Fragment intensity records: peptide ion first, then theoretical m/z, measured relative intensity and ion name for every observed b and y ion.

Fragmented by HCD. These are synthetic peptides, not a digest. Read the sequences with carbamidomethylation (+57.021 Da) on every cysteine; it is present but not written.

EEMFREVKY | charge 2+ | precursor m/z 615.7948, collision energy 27
182.081 453 y1
259.092 750 b2
310.176 999 y2
390.133 115 b3
409.245 255 y3
411.676 28 b6 2+
421.232 26 y6 2+
461.210 28 b7 2+
486.752 384 y7 2+
525.258 415 b8 2+
537.201 10 b4
538.287 28 y4
551.273 241 y8 2+
693.302 86 b5
694.388 121 y5
822.345 415 b6
841.457 228 y6
921.413 986 b7
972.497 360 y7
1049.508 247 b8
1101.540 36 y8

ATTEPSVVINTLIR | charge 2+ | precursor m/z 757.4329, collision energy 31
173.092 47 b2
175.119 32 y1
274.140 19 b3
288.203 16 y2
401.287 13 y3
403.182 37 b4
502.335 21 y4
556.345 238 y10 2+
616.378 99 y5
620.867 4 y11 2+
686.336 4 b7
729.462 189 y6
828.530 263 y7
927.599 88 y8
1014.631 121 y9
1111.683 999 y10
1240.726 45 y11
1341.774 33 y12

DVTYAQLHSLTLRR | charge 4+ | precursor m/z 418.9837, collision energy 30
175.119 143 y1
215.103 93 b2
249.161 6 y6 3+
294.847 7 y7 3+
316.150 10 b3
329.722 6 y5 2+
332.542 6 y8 3+
373.238 64 y6 2+
375.228 11 y9 3+
398.907 88 y10 3+
441.767 165 y7 2+
444.304 6 y3
453.261 59 y11 3+
486.944 15 y12 3+
498.309 207 y8 2+
562.338 234 y9 2+
597.857 999 y10 2+
658.436 11 y5
679.389 142 y11 2+
745.468 17 y6
882.527 8 y7

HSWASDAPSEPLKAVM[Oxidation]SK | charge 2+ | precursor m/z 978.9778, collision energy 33
225.098 999 b2
234.145 54 y2
381.180 380 y3
411.178 430 b3
480.249 152 y4
482.215 291 b4
551.286 132 y5
569.247 70 b5
679.381 181 y6
684.274 622 b6
755.311 660 b7
788.891 70 b15 2+
866.932 70 y16 2+
889.518 466 y8
905.925 48 b17 2+
910.448 160 y17 2+
1018.560 51 y9
1068.438 344 b10
1202.645 585 y11
1273.682 295 y12
1278.575 48 b12
1388.709 78 y13
1475.741 156 y14
1546.778 75 y15

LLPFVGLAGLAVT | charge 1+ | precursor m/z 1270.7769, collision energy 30
227.175 125 b2
324.228 99 b3
471.297 129 b4
531.314 73 y6
570.365 219 b5
627.386 999 b6
701.419 34 y8
740.471 436 b7
811.508 381 b8
868.529 899 b9
981.613 276 b10
1044.609 149 y11
1052.650 185 b11
1151.719 43 b12

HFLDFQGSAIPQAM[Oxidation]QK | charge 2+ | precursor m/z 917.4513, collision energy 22
285.135 216 b2
398.219 75 b3
422.207 65 y3
493.244 44 y4
513.246 184 b4
660.314 50 b5
718.355 999 y6
788.373 130 b6
831.439 88 y7
845.394 42 b7
932.426 61 b8
989.508 46 y9
1003.463 103 b9
1046.530 147 y10
1116.547 791 b10
1174.589 63 y11
1321.657 91 y12
1341.659 45 b12
1412.696 38 b13
1436.684 83 y13

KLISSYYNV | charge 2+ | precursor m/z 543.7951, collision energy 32
118.086 294 y1
232.129 364 y2
242.186 114 b2
355.270 305 b3
395.193 60 y3
442.302 89 b4
529.334 214 b5
692.398 999 b6
855.461 440 b7
969.504 220 b8